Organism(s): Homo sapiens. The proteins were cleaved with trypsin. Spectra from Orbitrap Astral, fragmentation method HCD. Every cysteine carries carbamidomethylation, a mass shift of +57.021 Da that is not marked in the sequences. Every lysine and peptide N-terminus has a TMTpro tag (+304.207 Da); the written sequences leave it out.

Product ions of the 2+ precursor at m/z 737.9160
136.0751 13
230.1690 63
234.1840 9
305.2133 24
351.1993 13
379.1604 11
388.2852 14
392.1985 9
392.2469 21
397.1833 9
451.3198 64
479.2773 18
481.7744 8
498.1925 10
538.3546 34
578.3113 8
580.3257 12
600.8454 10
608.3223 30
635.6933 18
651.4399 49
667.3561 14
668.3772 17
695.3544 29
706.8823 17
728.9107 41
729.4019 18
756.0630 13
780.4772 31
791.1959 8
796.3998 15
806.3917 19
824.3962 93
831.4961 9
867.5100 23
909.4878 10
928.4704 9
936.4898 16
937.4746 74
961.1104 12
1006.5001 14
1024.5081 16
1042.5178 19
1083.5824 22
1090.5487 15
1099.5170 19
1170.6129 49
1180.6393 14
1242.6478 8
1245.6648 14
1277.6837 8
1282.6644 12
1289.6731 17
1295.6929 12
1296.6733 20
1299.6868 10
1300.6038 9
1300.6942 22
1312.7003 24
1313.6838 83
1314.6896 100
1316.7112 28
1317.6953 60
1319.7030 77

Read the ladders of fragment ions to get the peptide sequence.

Precursor m/z = 737.9160, charge = 2+, neutral mass = 1473.817 Da.

From the C-terminus, the y series, with water plus one proton (19.018) as its origin:
y1 451.3198: +432.3020 = K(+304.21)
y2 538.3546: +87.0348 = S
y3 651.4399: +113.0853 = L/I
y4 780.4772: +129.0373 = E
y5 867.5100: +87.0328 = S
y7 1083.5824: +216.0724 = a gap that fits D + T, or E + S (order open)
The whole peptide (MH+) lies 391.24 above the last y ion, matching S with the terminal +304.21

Series: b; read from: N-terminus; start: a proton (1.007):
b1 392.2469: +391.2396 = S with the terminal +304.21
b2 479.2773: +87.0304 = S
b3 608.3223: +129.0450 = E
b4 695.3544: +87.0321 = S
b5 824.3962: +129.0418 = E
b6 937.4746: +113.0784 = L/I
b7 1024.5081: +87.0335 = S
Last b -> MH+ - H2O (whole peptide): 432.31 = K(+304.21)

The peptide that matches is SSESELSK, with a calculated mass of 1473.817 Da. These steps cannot tell L from I.

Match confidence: 0.99
Peak annotations:
m/z 451.3198: y1
m/z 538.3546: y2
m/z 651.4399: y3
m/z 780.4772: y4
m/z 867.5100: y5
m/z 1083.5824: y7
m/z 392.2469: b1
m/z 479.2773: b2
m/z 608.3223: b3
m/z 695.3544: b4
m/z 824.3962: b5
m/z 937.4746: b6
m/z 1024.5081: b7
m/z 806.3917: b5-H2O
m/z 1006.5001: b7-H2O
m/z 580.3257: a3
m/z 667.3561: a4
m/z 796.3998: a5
m/z 909.4878: a6
m/z 728.9107: p-H2O^2
m/z 729.4019: p-NH3^2
m/z 305.2133: whole tag